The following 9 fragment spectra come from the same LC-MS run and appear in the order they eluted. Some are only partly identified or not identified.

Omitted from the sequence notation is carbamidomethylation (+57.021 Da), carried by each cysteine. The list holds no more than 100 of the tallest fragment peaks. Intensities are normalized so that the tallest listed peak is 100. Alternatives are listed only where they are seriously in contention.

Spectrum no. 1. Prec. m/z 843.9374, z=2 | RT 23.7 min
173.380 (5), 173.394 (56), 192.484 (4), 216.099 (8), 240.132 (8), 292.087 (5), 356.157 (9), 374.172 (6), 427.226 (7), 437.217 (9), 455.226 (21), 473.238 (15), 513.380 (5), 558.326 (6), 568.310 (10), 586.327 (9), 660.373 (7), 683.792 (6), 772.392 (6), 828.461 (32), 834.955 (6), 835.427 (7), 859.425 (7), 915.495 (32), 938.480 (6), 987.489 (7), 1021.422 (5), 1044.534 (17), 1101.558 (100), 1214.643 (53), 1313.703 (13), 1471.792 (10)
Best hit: SQGTVIGESPAAGQSVAK 0.90
Molecular formula: C70H119N21O27
Order not fixed by the main ion series: S1-Q2, G3-T4, P10-A11, A12-K18
Ions assigned: 216.10 is b2 | 356.16 is b4-H2O | 374.17 is b4 | 455.23 is b5-H2O | 473.24 is b5 | 558.33 is a6 | 568.31 is b6-H2O | 586.33 is b6 | 660.37 is y7 | 772.39 is b8 | 828.46 is y9 | 835.43 is precursor-NH3++ | 859.43 is b9 | 915.50 is y10 | 938.48 is b10-H2O | 1044.53 is y11 | 1101.56 is y12 | 1214.64 is y13 | 1313.70 is y14 | 1471.79 is y16

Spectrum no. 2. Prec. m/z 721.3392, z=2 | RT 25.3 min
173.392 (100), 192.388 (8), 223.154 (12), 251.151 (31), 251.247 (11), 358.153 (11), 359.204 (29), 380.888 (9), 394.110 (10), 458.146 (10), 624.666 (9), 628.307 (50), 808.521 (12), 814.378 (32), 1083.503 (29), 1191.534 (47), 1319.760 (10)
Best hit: HLFVDSDPGDPSR 0.85
Molecular formula: C62H92N18O22
Order not fixed by the main ion series: H1-L2, F3-D7, P8-D10, P11-R13
Ions assigned: 223.15 is a2 | 251.15 is b2 | 359.20 is y3 | 628.31 is y6 | 814.38 is b7 | 1191.53 is y11

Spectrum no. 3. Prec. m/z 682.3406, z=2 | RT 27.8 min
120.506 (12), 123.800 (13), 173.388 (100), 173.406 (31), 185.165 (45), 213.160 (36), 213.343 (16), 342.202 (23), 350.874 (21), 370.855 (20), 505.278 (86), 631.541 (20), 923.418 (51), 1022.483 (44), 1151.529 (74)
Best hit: VIEVDSTDPNFK 0.90
Molecular formula: C60H94N14O22
Order not fixed by the main ion series: V1-I2, D5-D8, P9-K12
Ions assigned: 185.17 is a2 | 213.16 is b2 | 342.20 is b3 | 505.28 is y4 | 923.42 is y8 | 1022.48 is y9 | 1151.53 is y10

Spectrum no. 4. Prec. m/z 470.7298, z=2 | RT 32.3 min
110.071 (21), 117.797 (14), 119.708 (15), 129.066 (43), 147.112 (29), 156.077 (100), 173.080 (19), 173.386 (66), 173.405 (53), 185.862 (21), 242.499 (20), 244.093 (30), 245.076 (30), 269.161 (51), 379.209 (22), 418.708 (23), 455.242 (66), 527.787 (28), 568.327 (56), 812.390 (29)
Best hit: AGDELWLH 0.99
Molecular formula: C43H61N11O13
Order not fixed by the main ion series: A1-G2
Ions assigned: 110.07 is Imm-H | 129.07 is b2 | 156.08 is y1 | 244.09 is b3 | 245.08 is DE internal | 269.16 is y2 | 455.24 is y3 | 568.33 is y4 | 812.39 is y6

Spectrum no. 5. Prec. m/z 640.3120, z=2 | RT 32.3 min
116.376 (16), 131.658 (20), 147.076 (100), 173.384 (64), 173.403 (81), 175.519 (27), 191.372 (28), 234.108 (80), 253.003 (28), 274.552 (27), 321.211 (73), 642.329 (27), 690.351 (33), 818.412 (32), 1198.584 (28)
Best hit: EFLTQAQIDSQ 0.90
Molecular formula: C55H86N14O21
Order not fixed by the main ion series: E1-A6, I8-D9
Ions assigned: 147.08 is y1 | 234.11 is y2 | 690.35 is b6 | 818.41 is b7

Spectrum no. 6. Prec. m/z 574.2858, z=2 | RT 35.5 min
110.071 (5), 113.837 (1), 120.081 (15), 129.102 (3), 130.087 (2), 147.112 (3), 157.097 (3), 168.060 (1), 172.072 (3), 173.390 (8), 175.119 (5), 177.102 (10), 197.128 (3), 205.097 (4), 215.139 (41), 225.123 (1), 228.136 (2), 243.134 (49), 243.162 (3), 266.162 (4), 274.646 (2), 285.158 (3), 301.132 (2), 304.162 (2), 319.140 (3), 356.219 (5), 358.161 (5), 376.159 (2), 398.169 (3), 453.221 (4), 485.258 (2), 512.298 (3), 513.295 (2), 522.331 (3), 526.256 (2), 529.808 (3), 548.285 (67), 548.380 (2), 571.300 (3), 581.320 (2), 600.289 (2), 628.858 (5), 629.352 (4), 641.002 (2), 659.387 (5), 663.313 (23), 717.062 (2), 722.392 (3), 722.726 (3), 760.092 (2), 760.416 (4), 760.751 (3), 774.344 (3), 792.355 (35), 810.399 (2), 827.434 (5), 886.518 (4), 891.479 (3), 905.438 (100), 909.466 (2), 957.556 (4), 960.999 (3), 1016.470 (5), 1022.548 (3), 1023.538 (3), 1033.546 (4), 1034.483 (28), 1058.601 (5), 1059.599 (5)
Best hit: IELEDPFER 0.99
Molecular formula: C51H78N12O18
Order not fixed by the main ion series: P6-F7
Ions assigned: 120.08 is Imm-F | 175.12 is y1 | 215.14 is a2 | 225.12 is b2-H2O | 243.13 is b2 | 274.65 is y4++ | 304.16 is y2 | 356.22 is b3 | 358.16 is LED internal | 453.22 is y7++ | 485.26 is b4 | 548.29 is y4 | 600.29 is b5 | 663.31 is y5 | 774.34 is y6-H2O | 792.36 is y6 | 905.44 is y7 | 1016.47 is y8-H2O | 1034.48 is y8

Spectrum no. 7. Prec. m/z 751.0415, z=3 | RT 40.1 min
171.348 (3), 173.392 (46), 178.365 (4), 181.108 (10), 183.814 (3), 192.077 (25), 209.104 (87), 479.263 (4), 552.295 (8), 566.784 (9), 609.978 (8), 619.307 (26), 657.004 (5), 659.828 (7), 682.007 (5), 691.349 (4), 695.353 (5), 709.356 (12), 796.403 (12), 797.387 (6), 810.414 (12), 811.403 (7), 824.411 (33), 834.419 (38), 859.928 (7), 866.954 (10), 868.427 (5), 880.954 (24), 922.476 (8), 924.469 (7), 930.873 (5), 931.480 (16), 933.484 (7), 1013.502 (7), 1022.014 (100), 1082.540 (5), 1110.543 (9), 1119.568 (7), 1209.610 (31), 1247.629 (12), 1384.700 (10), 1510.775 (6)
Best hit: AHPGDYLLHGAWVPFGHITY 0.90
Molecular formula: C109H147N27O26
Order not fixed by the main ion series: A1-H2, P3-L8, G10-A11, P14-G16, H17-Y20
Ions assigned: 181.11 is a2 | 209.10 is b2 | 552.30 is PFGHI internal | 566.78 is b11++ | 659.83 is b12++ | 709.36 is b13++ | 834.42 is y7 | 859.93 is b16++ | 933.48 is y8 | 1022.01 is y18++ | 1119.57 is y9 | 1247.63 is y11 | 1384.70 is y12

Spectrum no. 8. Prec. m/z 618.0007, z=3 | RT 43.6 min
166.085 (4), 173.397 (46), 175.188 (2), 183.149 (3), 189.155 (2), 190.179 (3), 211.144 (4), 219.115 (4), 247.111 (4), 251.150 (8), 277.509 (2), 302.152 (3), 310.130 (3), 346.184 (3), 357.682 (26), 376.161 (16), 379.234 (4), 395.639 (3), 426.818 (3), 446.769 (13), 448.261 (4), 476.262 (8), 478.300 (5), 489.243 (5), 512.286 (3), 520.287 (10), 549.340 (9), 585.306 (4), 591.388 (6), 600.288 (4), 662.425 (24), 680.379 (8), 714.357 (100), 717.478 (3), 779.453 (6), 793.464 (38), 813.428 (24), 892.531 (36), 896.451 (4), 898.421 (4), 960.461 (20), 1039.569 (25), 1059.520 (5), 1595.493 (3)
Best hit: unassigned

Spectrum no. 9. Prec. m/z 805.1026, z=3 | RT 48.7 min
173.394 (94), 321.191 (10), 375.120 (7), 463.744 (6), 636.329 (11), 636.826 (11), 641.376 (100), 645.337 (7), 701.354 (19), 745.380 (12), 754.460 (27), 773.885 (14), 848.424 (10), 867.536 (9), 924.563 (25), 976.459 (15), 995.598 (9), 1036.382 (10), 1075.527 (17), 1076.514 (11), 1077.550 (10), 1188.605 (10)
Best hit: VVGICN(deam)GFQVLTEAGLLPGALQR 0.70; else VVGICNGFQ(deam)VLTEAGLLPGALQR 0.10
Ions assigned (first sequence): 321.19 is y6++ | 641.38 is y6 | 754.46 is y7 | 867.54 is y8 | 924.56 is y9 | 976.46 is b9 | 995.60 is y10 | 1075.53 is b10 | 1188.61 is b11

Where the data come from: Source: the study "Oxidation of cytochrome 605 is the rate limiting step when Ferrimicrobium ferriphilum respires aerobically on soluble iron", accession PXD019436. Species of origin: Ferrimicrobium acidiphilum DSM 19497. Digestion was done with trypsin. Setup: Orbitrap Fusion, HCD.